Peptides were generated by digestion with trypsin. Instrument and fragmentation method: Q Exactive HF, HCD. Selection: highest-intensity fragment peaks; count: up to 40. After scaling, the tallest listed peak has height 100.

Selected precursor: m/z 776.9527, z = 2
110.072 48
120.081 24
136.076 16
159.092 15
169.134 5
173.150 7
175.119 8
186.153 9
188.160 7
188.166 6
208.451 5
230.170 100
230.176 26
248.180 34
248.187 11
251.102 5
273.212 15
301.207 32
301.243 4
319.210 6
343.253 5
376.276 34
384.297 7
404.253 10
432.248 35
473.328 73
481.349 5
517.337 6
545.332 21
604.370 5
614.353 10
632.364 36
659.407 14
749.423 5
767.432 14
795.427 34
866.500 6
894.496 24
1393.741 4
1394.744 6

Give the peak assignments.
y_1 +K(tmt) (376.28) | y_2 +P (473.33) | y_3 +W (659.41) | b_1 +(tmt)-A (301.21) | b_2 +M (432.25) | b_3 +L (545.33) | b_4 +S (632.36) | b_5 +Y (795.43) | b_6 +V (894.50) | b_4-H2O (614.35) | a_1 (273.21) | a_2 (404.25) | a_3 (517.34) | a_4 (604.37) | a_5 (767.43) | a_6 (866.50) | internal-SY (251.10) | Imm-Y (136.08) | Imm-W (159.09) | whole tag (230.17)

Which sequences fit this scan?
#1 (tmt)-AMLSYVWPK(tmt) - firm, 99%

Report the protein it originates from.
Iron-sulfur clusters transporter ABCB7, mitochondrial (ABCB7, O75027), residues 123 to 131.